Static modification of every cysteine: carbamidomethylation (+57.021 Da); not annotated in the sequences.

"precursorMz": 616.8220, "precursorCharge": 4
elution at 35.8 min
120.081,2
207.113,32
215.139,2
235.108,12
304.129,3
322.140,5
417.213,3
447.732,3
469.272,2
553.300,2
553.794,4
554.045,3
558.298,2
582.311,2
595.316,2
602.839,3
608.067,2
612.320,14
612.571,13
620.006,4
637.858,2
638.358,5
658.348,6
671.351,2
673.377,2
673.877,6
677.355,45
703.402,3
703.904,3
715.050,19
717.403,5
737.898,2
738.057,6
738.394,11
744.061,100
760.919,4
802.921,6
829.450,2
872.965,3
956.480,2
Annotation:
* 717.403 = y12²⁺
* 760.919 = y13²⁺ +S
* 829.450 = y14²⁺ +H
* 553.300 = y14³⁺
* 872.965 = y15²⁺ +S
* 582.311 = y15³⁺
* 620.006 = y16³⁺ +L
* 658.348 = y17³⁺ +D
* 677.355 = y18³⁺ +G
* 715.050 = y19³⁺ +L
* 744.061 = y20³⁺ +S
* 558.298 = y20⁴⁺
* 235.108 = b2 +SF
* 322.140 = b3 +S
* 304.129 = b3-H2O
* 417.213 = b4-H2O
* 207.113 = a2
* 612.320 = parent-H2O⁴⁺
* 612.571 = parent-NH3⁴⁺
* 120.081 = Imm-F
Proposed sequence: SFSLGDLSHSPQTAQHVERIVR
Posterior probability: 90%
PTMs: none | Formula: C106H170N34O34 | Matched intensity: 79% | Bond coverage: 9 of 21 | Neutral mass: 2463.259 Da

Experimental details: Conditions of this sample: run type: standard. The peptide ions were fragmented by HCD. The sample consists of synthetic peptides.